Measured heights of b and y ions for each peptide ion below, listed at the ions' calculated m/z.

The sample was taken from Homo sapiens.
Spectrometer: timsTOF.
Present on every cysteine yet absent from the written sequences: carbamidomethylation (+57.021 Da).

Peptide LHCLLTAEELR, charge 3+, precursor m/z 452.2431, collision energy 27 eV
288.203(420) (y2)
411.181(381) (b3)
417.246(282) (y3)
524.265(371) (b4)
546.288(524) (y4)
617.325(727) (y5)
637.349(49) (b5)
718.373(999) (y6)
831.457(282) (y7)

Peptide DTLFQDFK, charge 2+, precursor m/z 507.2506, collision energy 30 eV
294.181(423) (y2)
409.208(999) (y3)
537.267(593) (y4)
684.335(406) (y5)
797.419(923) (y6)
898.467(610) (y7)

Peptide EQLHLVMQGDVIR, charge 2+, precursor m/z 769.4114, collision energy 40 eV
258.108(811) (b2)
371.193(273) (b3)
387.271(401) (y3)
502.298(828) (y4)
508.251(435) (b4)
559.320(999) (y5)
621.336(589) (b5)
687.378(521) (y6)
720.404(956) (b6)
818.419(922) (y7)
851.444(700) (b7)
917.487(845) (y8)
979.503(282) (b8)
1030.571(819) (y9)
1151.551(640) (b10)
1167.630(188) (y10)
1280.714(188) (y11)

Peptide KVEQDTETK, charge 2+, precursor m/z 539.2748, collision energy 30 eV
478.251(583) (y4)
593.278(920) (y5)
600.299(959) (b5)
721.336(959) (y6)
830.389(999) (b7)
850.379(613) (y7)
949.447(435) (y8)

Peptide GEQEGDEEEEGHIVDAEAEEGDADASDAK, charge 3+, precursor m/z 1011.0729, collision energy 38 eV
444.173(846) (b4)
589.744(567) (y12^2)
606.273(495) (y6)
616.221(603) (b6)
663.739(630) (b12^2)
677.310(693) (y7)
720.281(459) (b13^2)
769.816(864) (b14^2)
792.337(369) (y8)
849.358(180) (y9)
862.848(720) (b16^2)
874.306(243) (b8)
927.369(999) (b17^2)
950.414(567) (y19^2)
962.888(234) (b18^2)
978.401(189) (y10)
1014.935(387) (y20^2)
1027.409(765) (b19^2)
1091.930(684) (b20^2)
1107.444(270) (y11)
1120.441(657) (b21^2)
1143.978(819) (y22^2)
1208.499(549) (y23^2)
1266.012(378) (y24^2)
1294.523(684) (y25^2)
1378.560(198) (y14)

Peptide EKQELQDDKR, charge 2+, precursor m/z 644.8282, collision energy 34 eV
258.145(846) (b2)
303.214(671) (y2)
386.203(412) (b3)
418.241(320) (y3)
515.246(999) (b4)
533.268(359) (y4)
661.326(625) (y5)
756.389(175) (b6)
774.410(648) (y6)
903.453(343) (y7)
986.443(175) (b8)
1031.512(488) (y8)

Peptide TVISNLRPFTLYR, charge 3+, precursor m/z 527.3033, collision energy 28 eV
533.314(254) (y8^2)
590.335(296) (y9^2)
633.851(749) (y10^2)
690.393(999) (y11^2)
739.928(46) (y12^2)
796.435(402) (y6)

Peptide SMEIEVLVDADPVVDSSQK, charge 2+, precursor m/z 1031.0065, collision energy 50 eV
348.122(685) (b3)
362.203(754) (y3)
449.235(598) (y4)
461.206(999) (b4)
564.262(411) (y5)
590.249(901) (b5)
663.331(696) (y6)
689.317(431) (b6)
762.399(646) (y7)
802.401(793) (b7)
859.452(833) (y8)
901.470(607) (b8)
974.479(304) (y9)
1045.516(646) (y10)
1160.543(470) (y11)
1259.611(666) (y12)
1372.695(999) (y13)

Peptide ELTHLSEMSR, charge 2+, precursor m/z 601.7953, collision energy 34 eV
243.134(999) (b2)
344.182(470) (b3)
481.241(696) (b4)
522.234(970) (y4)
609.266(696) (y5)
681.357(783) (b6)
722.350(343) (y6)
859.409(783) (y7)
960.457(490) (y8)
1073.541(539) (y9)

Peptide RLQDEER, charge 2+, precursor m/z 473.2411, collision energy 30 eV
304.162(529) (y2)
398.251(296) (b3)
433.204(659) (y3)
513.278(999) (b4)
642.321(645) (b5)
676.290(435) (y5)
771.363(394) (b6)
789.374(273) (y6)

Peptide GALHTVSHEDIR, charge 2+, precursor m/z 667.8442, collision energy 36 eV
288.203(181) (y2)
379.209(451) (b4)
403.230(457) (y3)
480.257(999) (b5)
532.273(339) (y4)
579.325(299) (b6)
669.331(310) (y5)
756.363(931) (y6)
855.432(796) (y7)
932.458(356) (b9)
956.480(339) (y8)
1093.538(339) (y9)

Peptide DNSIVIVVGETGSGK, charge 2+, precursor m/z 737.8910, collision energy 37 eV
317.109(435) (b3)
430.193(512) (b4)
529.262(480) (b5)
578.278(525) (y6)
734.368(397) (y8)
833.436(461) (y9)
946.520(77) (y10)
1045.589(999) (y11)
1158.673(147) (y12)

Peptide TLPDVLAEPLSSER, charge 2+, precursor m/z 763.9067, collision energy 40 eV
391.194(999) (y3)
526.287(803) (b5)
688.362(250) (y6)
710.408(619) (b7)
817.405(380) (y7)
888.442(803) (y8)
1001.526(348) (y9)
1136.620(98) (b11)
1312.674(554) (y12)

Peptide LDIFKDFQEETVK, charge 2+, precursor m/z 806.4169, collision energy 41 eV
229.118(999) (b2)
342.202(586) (b3)
476.271(715) (y4)
489.271(271) (b4)
605.314(382) (y5)
732.393(130) (b6)
733.373(302) (y6)
879.461(290) (b7)
880.441(376) (y7)
995.468(55) (y8)
1123.563(55) (y9)
1270.631(413) (y10)
1366.652(370) (b11)